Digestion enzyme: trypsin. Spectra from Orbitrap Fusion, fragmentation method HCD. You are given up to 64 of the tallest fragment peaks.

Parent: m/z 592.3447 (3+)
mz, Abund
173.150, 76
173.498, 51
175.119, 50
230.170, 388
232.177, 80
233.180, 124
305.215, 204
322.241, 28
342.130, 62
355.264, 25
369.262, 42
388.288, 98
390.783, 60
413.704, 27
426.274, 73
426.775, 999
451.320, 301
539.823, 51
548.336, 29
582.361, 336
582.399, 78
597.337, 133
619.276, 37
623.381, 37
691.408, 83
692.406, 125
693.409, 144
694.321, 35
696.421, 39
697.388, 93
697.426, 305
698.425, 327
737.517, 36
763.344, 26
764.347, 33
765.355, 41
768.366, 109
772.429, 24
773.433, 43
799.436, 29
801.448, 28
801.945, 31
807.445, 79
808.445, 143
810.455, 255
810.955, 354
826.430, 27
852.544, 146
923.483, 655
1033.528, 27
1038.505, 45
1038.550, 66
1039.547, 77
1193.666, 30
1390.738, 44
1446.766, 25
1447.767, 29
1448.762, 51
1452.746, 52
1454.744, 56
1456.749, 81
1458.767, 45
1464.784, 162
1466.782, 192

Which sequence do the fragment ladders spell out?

From precursor m/z 592.3447 and charge 3+, the neutral mass comes to 1774.012 Da.

Here is the y series, read from the C-terminus and starting from water plus a proton (19.018):
y1 451.320: +432.302 = K(+304.21)
y2 582.361: +131.041 = M
y3 697.388: +115.027 = D
y4 826.430: +129.042 = E
y5 923.483: +97.053 = P
y6 1038.505: +115.022 = D
MH+ - last y ion: 736.51 = K(+304.21) with the terminal +304.21

b series, reading in from the N-terminus, initial value a proton (1.007):
b1 737.517: +736.510 = K(+304.21) with the terminal +304.21
b2 852.544: +115.027 = D
b ion 1193.666: +341.122 = a stretch that the mass alone does not identify
Delta (MH+ - H2O - last b): 563.34 = a mass that would fit K(+304.21) + M

The spectrum is assigned to [+304.2071]-K[+304.2071]DPEDMK[+304.2071], calculated mass 1774.012 Da.

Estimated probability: 0.99
Ion assignments: 305.215 (whole tag); 342.130 (internal-DPE); 369.262 (b1^2+); 426.775 (b2^2+); 451.320 (y1); 539.823 (b4^2+); 582.361 (y2); 597.337 (b5^2+); 697.388 (y3); 737.517 (b1); 826.430 (y4); 852.544 (b2); 923.483 (y5); 1038.505 (y6); 1193.666 (b5)